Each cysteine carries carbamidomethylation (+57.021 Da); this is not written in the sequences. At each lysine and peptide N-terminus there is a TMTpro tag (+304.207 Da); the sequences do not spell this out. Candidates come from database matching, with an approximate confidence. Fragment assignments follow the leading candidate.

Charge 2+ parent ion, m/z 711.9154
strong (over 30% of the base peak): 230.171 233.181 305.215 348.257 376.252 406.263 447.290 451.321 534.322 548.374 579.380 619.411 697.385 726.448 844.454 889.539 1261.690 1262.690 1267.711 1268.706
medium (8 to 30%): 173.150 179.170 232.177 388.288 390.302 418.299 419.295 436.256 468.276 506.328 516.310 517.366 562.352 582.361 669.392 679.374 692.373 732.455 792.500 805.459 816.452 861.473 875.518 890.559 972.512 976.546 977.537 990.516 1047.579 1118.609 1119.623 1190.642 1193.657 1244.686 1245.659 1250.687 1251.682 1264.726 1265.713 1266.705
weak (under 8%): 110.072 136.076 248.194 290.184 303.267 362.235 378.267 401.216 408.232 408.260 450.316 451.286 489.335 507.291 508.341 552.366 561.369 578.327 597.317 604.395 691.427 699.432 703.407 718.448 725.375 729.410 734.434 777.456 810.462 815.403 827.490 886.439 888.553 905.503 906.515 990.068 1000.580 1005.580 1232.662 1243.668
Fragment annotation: [(451.32, "y1"), (534.32, "b3"), (376.25, "b1"), (305.22, "whole tag"), (447.29, "b2"), (697.39, "b4"), (726.45, "y3"), (844.45, "b5"), (579.38, "y2"), (348.26, "a1"), (972.51, "b6"), (679.37, "b4-H2O"), (1047.58, "y6"), (976.55, "y5"), (669.39, "a4"), (516.31, "b3-H2O"), (506.33, "a3"), (562.35, "y2-NH3"), (419.30, "a2"), (136.08, "Y immonium"), (561.37, "y2-H2O"), (703.41, "precursor-NH3²⁺")]
Candidates:
1. AASYFQK - firm
Formula: C54[13C]14H105N11[15N]4O17
Intensity explained: 39%
Backbone bonds with an ion: 6 of 6
Organism: Homo sapiens
Precursor neutral mass: 1421.816 Da
Cleavage: one end was not made by the enzyme
Stretches of unproven order: none

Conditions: Sample origin: Homo sapiens. The sample: material: cells; health: childhood B cell precursor acute lymphoblastic leukemia; extract: soluble protein after heat treatment; fraction: 56. For digestion, trypsin was used. For these measurements the instrument was Q Exactive HF and fragmentation was done by HCD.